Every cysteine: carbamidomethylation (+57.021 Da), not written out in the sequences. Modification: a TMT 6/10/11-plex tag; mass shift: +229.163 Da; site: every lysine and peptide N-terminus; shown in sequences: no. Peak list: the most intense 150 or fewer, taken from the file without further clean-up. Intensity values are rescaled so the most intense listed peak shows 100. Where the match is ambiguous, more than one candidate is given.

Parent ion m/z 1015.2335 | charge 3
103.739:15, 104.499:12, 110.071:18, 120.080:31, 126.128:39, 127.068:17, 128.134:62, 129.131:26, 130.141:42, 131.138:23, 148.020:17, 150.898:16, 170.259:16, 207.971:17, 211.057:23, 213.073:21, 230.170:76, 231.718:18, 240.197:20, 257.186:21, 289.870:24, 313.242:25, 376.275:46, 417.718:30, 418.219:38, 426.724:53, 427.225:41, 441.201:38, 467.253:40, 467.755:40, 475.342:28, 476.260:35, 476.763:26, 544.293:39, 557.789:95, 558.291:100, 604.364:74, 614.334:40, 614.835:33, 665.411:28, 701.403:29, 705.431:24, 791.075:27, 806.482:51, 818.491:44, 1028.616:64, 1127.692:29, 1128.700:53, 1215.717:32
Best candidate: ESHPATVYILFSDLNPLVTLGGNK
Probability correct: 0.90
Formula: C134[13C]8H225N31[15N]2O40; Bonds covered: 8 of 23; Organism: Felis catus
Peak annotations: H immonium 110.071, F immonium 120.080, reporter ion 126.128, reporter ion 128.134, reporter ion 129.131, reporter ion 130.141, reporter ion 131.138, tag ion 230.170, y1 376.275, b6-H2O++ 417.718, b6++ 426.724, b6++ 13C 427.225, b7-H2O++ 467.253, b7-H2O++ 13C 467.755, b7++ 476.260, b7++ 13C 476.763, b8++ 557.789, b8++ 13C 558.291, y4 604.364, b9++ 614.334, b9++ 13C 614.835, y6 818.491, y9 1127.692

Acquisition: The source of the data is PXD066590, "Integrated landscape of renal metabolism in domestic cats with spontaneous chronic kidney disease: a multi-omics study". Material from Felis catus was analysed. Sample details: material: kidney medulla. The peptides result from digestion with trypsin. The instrument was Orbitrap Fusion Lumos.